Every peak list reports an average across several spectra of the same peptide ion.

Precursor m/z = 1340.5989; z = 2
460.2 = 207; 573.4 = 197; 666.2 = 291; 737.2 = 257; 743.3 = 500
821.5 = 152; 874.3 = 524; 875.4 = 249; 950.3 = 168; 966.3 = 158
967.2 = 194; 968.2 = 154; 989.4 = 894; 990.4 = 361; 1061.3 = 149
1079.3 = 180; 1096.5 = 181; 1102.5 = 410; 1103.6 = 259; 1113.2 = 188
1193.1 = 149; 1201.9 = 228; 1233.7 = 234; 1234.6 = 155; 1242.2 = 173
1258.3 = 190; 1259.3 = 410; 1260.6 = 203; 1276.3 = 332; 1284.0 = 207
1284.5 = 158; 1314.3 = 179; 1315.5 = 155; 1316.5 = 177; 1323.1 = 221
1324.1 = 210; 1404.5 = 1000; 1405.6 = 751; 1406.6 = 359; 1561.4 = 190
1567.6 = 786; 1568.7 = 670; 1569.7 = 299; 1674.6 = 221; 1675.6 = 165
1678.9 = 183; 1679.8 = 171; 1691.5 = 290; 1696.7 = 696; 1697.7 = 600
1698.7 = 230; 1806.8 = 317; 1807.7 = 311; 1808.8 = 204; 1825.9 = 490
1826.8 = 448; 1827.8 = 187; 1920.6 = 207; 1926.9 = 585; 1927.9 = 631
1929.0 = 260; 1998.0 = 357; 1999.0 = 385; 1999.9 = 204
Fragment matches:
460.2  y4+
573.4  y5+
743.3  y7+
874.3  y8+
989.4  y9+
1102.5  y10+
1233.7  y11+
1404.5  y13+
1567.6  y14+
1696.7  y15+
1825.9  y16+
1926.9  y17+
1998.0  y18+
1201.9  y22++
1113.2  b10+
1276.3  b11+
1691.5  b15+
1806.8  b16+
1193.1  y22-H2O++
666.2  b6-NH3+
737.2  b7-NH3+
966.3  b9-H2O+
967.2  b9-NH3+
1096.5  b10-NH3+
1258.3  b11-H2O+
1259.3  b11-NH3+
1316.5  b12-NH3+
1561.4  b14-NH3+
1674.6  b15-NH3+
1920.6  b17-NH3+
875.4  y8+ 13C
990.4  y9+ 13C
1103.6  y10+ 13C
1234.6  y11+ 13C
1405.6  y13+ 13C
1568.7  y14+ 13C
1675.6  b15-NH3+ 13C
1697.7  y15+ 13C
1807.7  b16+ 13C
1826.8  y16+ 13C
1927.9  y17+ 13C
1999.0  y18+ 13C
Ranking:
- NYGYNAATEEYGNMIDMGILDPTK	0.99
PTMs: none | Molecular formula: C116H174N28O41S2 | Theoretical neutral mass: 2679.1833 Da | Bonds covered: 14 of 23 | Protein match: Chaperonin GroEL (groEL, P0A6F5) | Position in protein: 475-498 | Order taken from the database: N1-Y2, G3-A6, G12-N13, G18-I19, D21-K24

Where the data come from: Species of origin: Escherichia coli. Tandem mass spectra were obtained by CID. Low-resolution MS/MS; allow 0.5 m/z on fragment masses.